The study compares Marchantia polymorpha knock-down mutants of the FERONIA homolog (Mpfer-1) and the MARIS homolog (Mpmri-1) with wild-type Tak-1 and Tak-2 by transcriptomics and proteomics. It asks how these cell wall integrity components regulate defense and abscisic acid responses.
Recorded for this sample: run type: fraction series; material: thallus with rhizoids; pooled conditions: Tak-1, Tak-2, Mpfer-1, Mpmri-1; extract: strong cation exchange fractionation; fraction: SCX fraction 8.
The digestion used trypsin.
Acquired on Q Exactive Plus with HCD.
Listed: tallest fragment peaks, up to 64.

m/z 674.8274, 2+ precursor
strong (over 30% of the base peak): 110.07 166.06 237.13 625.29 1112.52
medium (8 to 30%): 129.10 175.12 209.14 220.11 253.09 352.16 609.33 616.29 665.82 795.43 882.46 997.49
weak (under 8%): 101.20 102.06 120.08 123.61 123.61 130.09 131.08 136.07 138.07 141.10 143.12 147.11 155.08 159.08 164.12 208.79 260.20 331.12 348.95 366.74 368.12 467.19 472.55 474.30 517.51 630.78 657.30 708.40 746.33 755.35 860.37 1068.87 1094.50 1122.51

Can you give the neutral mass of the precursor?
1347.640 Da, where the mass equals 2 times (m/z − 1.00728).

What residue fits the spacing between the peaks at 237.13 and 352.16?
The interval measures 115.03 and matches aspartate (D), residue mass 115.03.

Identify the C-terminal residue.
It is arginine (R).

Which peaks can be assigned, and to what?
{"y11++": 625.29, "y10+": 1112.52, "b2+": 237.13, "imm(H)": 110.07, "y9+": 997.49, "y8+": 882.46, "a2+": 209.14, "y1+": 175.12, "precursor-H2O++": 665.82, "y7+": 795.43, "y5+": 609.33, "b3+": 352.16, "internal HD": 253.09, "y11-H2O++": 616.29, "y6+": 708.40, "imm(F)": 120.08, "b4+": 467.19, "y10-H2O+": 1094.50, "internal HDD": 368.12}

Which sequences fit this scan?
VHDDSSVSSIFR - 0.99

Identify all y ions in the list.
y1, y5, y6, y7, y8, y9, y10 and y11.

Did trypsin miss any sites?
No.

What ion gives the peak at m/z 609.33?
The ion observed at m/z 609.33 is y5+. It represents the last 5 residues (SSIFR), charge 1+.

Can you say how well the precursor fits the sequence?
Since the calculated m/z is 674.8282, the error works out to -1.2 ppm.